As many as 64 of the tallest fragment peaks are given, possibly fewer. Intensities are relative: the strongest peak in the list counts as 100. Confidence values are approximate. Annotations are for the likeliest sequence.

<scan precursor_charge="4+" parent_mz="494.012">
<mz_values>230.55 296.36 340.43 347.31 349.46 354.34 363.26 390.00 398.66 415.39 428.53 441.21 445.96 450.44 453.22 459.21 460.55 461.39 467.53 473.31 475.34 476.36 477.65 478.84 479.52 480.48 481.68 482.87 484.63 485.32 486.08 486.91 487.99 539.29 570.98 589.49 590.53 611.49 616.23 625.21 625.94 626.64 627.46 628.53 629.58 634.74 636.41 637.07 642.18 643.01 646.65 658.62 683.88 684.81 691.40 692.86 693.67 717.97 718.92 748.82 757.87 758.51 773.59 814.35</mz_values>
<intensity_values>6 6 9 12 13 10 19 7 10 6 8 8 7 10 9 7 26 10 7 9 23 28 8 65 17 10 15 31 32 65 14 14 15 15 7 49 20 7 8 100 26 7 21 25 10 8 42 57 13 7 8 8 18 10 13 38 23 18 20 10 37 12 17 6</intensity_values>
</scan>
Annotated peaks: 347.31 y3+, 363.26 b7++ or b4-H2O+, 398.66 b8++, 485.32 y9++, 539.29 b6+, 589.49 y5+ or y11++, 625.21 y12++, 627.46 b13-H2O++, 636.41 b13++, 692.86 b14++, 717.97 y13++
Sequence: AGHDGTWAAHPGLIELVTK (prob. 0.99)
Modifications: none
Chemical formula: C89H137N25O26
Matched intensity: 33%
Bonds covered: 7 of 18
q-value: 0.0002
Observed mass: 1972.019 Da

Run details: Biological source: Selaginella moellendorffii. The sample: run type: fraction series; material: green tissue; extract: native protein extract, size exclusion chromatography; fraction: SEC fraction 12. Protease: trypsin. Mass spectrometer used: Orbitrap Fusion Lumos. Expect fragment mass errors of up to 0.5 m/z.